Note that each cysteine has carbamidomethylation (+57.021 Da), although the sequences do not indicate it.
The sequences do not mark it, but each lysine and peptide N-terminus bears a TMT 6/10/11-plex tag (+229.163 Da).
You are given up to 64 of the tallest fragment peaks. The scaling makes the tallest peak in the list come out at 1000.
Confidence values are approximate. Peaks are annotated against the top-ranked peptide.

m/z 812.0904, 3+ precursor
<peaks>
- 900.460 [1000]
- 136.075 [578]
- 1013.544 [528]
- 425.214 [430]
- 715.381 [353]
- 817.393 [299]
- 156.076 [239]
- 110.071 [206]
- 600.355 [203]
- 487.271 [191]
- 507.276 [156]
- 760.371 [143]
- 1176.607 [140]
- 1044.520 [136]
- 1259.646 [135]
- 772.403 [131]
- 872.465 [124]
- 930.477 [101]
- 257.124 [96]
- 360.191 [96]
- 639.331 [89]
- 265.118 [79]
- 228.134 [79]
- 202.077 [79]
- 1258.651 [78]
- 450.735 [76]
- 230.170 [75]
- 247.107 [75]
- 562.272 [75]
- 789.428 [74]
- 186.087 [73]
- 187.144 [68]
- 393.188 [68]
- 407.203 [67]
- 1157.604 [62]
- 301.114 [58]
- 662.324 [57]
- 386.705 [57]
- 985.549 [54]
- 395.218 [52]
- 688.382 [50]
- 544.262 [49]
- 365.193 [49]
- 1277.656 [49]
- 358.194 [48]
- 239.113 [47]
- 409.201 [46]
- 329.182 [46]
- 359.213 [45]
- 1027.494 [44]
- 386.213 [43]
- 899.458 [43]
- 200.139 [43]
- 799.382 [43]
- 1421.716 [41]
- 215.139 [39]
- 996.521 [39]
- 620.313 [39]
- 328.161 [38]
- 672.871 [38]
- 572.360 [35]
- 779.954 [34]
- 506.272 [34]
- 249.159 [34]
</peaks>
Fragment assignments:
m/z 156.076: y1 +H
m/z 257.124: y2 +T
m/z 328.161: y3 +A
m/z 425.214: y4 +P
m/z 562.272: y5 +H
m/z 760.371: y7 +PT
m/z 817.393: y8 +G
m/z 409.201: y8^2+
m/z 930.477: y9 +L
m/z 1044.520: y10 +N
m/z 1157.604: y11 +L
m/z 1258.651: y12 +T
m/z 1421.716: y13 +Y
m/z 359.213: b1 +E
m/z 487.271: b2 +Q
m/z 600.355: b3 +I
m/z 715.381: b4 +D
m/z 772.403: b5 +G
m/z 900.460: b6 +Q
m/z 1013.544: b7 +L
m/z 1176.607: b8 +Y
m/z 1277.656: b9 +T
m/z 239.113: y2-18
m/z 407.203: y4-18
m/z 544.262: y5-18
m/z 799.382: y8-18
m/z 1027.494: y10-17
m/z 996.521: b7-17
m/z 1259.646: b9-18
m/z 572.360: a3
m/z 872.465: a6
m/z 985.549: a7
m/z 186.087: int GQ
m/z 187.144: int TL-28
m/z 200.139: int LN-28
m/z 215.139: int TL
m/z 228.134: int LN
m/z 247.107: int YT-18
m/z 265.118: int YT
m/z 301.114: int DGQ
m/z 329.182: int TLN
m/z 393.188: int GPTH
m/z 110.071: immonium H
m/z 136.075: immonium Y
m/z 230.170: tag ion
Suggested sequence: EQIDGQLYTLNLGPTHPATH (prob. 99%)
Mods: only the fixed ones
Molecular formula: C105[13C]4H169N28[15N]O34
Calculated mass: 2433.2491 Da
Precursor mass error: +0.1 ppm
Matched intensity: 85%
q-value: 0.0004
Observed mass: 2433.249 Da
Termini: one end was not made by the enzyme

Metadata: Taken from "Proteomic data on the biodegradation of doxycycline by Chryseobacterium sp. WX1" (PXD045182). The sample was taken from Chryseobacterium sp. P567. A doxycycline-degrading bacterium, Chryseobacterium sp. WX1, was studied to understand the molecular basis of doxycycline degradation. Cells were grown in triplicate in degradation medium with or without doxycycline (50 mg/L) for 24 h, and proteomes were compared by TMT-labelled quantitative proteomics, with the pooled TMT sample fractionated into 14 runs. The protease used was trypsin. Precursors were fragmented using HCD; instrument: Orbitrap Exploris 480.